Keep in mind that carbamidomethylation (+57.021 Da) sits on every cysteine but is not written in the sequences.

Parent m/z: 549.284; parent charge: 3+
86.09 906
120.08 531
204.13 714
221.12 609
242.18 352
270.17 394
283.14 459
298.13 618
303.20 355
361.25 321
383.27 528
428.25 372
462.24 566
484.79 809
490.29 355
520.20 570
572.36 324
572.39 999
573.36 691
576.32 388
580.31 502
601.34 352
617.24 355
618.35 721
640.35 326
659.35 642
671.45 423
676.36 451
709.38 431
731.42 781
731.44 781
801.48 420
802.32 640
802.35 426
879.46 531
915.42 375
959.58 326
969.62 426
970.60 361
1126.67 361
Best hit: IDMCPANILQETLK (99%)
Formula: C70H120N18O23S2
Intensity explained: 26%
Bond coverage: 8 of 13
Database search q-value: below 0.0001
Taxon: Homo sapiens
Labelled peaks: 361.25 y3, 490.29 y4, 520.20 b4, 601.34 y5-NH3, 617.24 b5, 618.35 y5, 709.38 y12++, 731.44 y6, 802.32 b7, 915.42 b8, 1126.67 y10

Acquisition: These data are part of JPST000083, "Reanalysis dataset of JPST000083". The sample comes from Homo sapiens. Conditions of this sample: strain: 414C2 induced pluripotent stem cell line; material: cells. For digestion, trypsin was used. Measured on TripleTOF 5600.